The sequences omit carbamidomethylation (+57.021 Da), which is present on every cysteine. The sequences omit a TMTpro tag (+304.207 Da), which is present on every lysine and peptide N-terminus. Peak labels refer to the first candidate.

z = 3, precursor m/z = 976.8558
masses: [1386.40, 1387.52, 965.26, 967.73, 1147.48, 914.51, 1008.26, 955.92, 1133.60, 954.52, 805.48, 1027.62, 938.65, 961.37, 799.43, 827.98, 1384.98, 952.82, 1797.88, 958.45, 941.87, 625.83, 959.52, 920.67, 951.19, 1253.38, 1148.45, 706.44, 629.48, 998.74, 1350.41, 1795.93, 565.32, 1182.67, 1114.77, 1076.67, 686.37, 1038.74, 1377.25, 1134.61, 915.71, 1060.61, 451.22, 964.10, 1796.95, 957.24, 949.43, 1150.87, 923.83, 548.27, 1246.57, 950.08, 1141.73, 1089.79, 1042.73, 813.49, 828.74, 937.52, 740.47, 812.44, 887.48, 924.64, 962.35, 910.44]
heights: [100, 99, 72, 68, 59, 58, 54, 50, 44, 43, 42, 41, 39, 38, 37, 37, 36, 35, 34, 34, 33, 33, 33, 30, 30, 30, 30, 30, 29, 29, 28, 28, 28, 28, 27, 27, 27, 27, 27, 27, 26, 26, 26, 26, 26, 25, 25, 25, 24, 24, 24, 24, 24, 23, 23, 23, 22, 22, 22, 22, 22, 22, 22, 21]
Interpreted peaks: no ion series assigned
Candidates, best first: no peptide assigned

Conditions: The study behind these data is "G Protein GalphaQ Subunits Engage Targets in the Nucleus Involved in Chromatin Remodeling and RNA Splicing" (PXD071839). The biological material was derived from Homo sapiens. Digestion: trypsin. Mass spectrometer: Orbitrap Fusion. Fragmentation method: CID. Low-resolution MS/MS; allow 0.5 m/z on fragment masses.